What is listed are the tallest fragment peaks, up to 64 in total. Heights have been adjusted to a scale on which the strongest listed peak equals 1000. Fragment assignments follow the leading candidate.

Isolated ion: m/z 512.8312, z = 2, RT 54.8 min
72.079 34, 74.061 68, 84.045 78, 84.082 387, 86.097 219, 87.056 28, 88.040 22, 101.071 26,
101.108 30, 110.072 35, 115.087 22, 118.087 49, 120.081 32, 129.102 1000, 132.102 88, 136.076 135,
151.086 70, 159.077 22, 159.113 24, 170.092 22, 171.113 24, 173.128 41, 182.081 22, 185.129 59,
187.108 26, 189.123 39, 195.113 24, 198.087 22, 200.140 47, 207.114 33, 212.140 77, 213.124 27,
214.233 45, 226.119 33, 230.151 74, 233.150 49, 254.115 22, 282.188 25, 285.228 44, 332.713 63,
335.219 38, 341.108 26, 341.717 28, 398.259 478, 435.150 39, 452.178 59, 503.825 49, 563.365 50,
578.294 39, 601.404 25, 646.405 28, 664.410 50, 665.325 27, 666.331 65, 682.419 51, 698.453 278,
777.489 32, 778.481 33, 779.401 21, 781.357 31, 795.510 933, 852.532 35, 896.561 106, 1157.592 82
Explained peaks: 132.102 [y1 +L]; 233.150 [y2 +T]; 601.404 [y5 +RVL]; 698.453 [y6 +P]; 795.510 [y7 +P]; 398.259 [y7^2]; 896.561 [y8 +T]; 230.151 [b2 +KT]; 778.481 [y7-NH3]; 212.140 [b2-H2O]; 213.124 [b2-NH3]; 101.108 [a1]; 503.825 [parent-H2O^2]; 195.113 [internal PP]; 563.365 [internal PPRVL]; 74.061 [Imm-T]; 84.082 [Imm-K-NH3]; 86.097 [Imm-L/I]
Top candidate: KTPPRVLTL [very strong]
PTMs: none; Theoretical neutral mass: 1023.6441 Da; Precursor mass error: +3.7 ppm; Intensity explained: 52%; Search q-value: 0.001; Protein's organism: Homo sapiens; Measured neutral mass: 1023.648 Da; Order not shown by the fragments: R5-L7

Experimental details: Organism of origin: Homo sapiens. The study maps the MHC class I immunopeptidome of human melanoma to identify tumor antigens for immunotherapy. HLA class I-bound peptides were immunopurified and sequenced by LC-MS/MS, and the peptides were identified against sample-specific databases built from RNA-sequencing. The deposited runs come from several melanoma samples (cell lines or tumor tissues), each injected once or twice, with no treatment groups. Sample conditions: extract: MHC class I immunoprecipitated peptides. Proteolytic digestion was not part of the sample preparation. Mass spectrometer used: orbitrap.